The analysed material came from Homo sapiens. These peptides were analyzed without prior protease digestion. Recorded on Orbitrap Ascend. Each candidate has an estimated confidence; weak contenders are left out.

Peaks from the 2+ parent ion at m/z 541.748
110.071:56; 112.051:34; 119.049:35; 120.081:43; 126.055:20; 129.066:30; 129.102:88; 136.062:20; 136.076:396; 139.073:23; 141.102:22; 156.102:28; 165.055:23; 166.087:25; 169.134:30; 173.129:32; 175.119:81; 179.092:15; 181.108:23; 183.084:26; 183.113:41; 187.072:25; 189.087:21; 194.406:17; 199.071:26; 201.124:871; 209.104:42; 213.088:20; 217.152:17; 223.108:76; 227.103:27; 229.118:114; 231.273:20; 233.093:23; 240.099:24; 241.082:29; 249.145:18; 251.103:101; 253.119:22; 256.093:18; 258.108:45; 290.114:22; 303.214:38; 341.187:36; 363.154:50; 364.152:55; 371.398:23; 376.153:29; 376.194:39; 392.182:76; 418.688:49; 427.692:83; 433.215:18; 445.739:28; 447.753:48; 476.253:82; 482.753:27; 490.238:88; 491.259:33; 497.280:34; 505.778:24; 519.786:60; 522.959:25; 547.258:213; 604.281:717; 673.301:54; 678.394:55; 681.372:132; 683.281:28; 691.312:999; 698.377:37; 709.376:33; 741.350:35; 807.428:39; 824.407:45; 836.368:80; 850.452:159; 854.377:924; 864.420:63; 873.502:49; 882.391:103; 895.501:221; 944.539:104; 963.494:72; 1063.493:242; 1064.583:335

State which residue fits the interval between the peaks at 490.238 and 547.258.
The gap equals 57.020 and corresponds to glycine (G), which has a residue mass of 57.021.

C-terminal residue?
R, that is, arginine.

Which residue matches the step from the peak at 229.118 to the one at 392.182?
They sit 163.064 apart, and that matches tyrosine (Y) (residue mass 163.063).

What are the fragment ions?
175.119 -> y1 +R, 376.194 -> y4 +GGS, 433.215 -> y5 +G, 490.238 -> y6 +G, 547.258 -> y7 +G, 604.281 -> y8 +G, 691.312 -> y9 +S, 854.377 -> y10 +Y, 427.692 -> y10++, 229.118 -> b2 +DI, 392.182 -> b3 +Y, 673.301 -> y9-H2O, 836.368 -> y10-H2O, 418.688 -> y10-H2O++, 201.124 -> a2, 223.108 -> internal YS-CO, 233.093 -> internal YS-H2O, 251.103 -> internal YS, 136.076 -> immonium Y

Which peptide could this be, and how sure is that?
* DIYSGGGGGGSR | confident, 99%

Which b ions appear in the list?
b2 and b3.

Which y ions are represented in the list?
y1, y4, y5, y6, y7, y8, y9 and y10.

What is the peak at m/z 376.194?
At m/z 376.194 the ion is y4, which denotes the last 4 residues (GGSR), charge 1+.

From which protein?
Heterogeneous nuclear ribonucleoprotein A0 (HNRNPA0, Q13151), residues 178 to 189.